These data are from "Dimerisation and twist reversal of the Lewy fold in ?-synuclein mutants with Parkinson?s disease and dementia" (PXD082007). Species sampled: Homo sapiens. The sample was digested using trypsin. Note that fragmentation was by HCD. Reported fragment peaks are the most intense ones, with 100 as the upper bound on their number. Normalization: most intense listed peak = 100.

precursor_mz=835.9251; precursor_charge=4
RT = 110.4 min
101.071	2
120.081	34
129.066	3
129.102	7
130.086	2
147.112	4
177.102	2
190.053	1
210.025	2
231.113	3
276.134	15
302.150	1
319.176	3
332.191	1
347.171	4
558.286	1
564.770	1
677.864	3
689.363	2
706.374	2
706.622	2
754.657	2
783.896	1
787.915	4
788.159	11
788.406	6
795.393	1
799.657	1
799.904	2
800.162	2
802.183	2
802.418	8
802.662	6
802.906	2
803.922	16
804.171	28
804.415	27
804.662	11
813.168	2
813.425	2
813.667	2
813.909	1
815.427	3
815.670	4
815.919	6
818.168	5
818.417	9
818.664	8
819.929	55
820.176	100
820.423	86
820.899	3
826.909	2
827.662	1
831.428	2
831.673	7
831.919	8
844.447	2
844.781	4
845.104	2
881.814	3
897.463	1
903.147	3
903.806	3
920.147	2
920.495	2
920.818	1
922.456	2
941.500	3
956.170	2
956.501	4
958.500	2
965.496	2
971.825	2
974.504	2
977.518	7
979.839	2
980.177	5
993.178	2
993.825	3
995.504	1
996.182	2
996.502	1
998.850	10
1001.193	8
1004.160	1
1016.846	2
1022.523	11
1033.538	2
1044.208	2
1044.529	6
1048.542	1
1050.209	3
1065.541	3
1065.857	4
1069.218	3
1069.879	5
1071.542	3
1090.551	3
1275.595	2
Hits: {"AGFAGDDAPRAVFPSIVGRPRHQGVM[Oxidation]VGM[Oxidation]GQK": 0.90}
PTMs: oxidation on M26 and oxidation on M29
Elemental formula: C144H230N46O42S2
Precursor error: -0.1 ppm
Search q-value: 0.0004
Fragment matches: y1 147.11 | y3 332.19 | y17(2+) 941.50 | y19(2+) 1033.54 | y19(3+) 689.36 | y25(3+) 903.15 | y27(3+) 979.84 | y28(3+) 998.85 | y29(3+) 1022.52 | y30(3+) 1071.54 | y31(3+) 1090.55 | y31(4+) 818.17 | b2 129.07 | b3 276.13 | b4 347.17 | b12(2+) 564.77 | b31(3+) 1065.54 | y1-H2O 129.10 | y1-NH3 130.09 | y15-NH3(2+) 826.91 | a2 101.07 | a4 319.18 | p-CH4SO(4+) 819.93 | p-H2O(4+) 831.43 | p-NH3(4+) 831.67 | immonium F 120.08 | y31(4+) 13C 818.42 | y31(4+) 13C2 818.66 | p-CH4SO(4+) 13C 820.18 | p-CH4SO(4+) 13C2 820.42 | p-NH3(4+) 13C 831.92 | y27(3+) 13C 980.18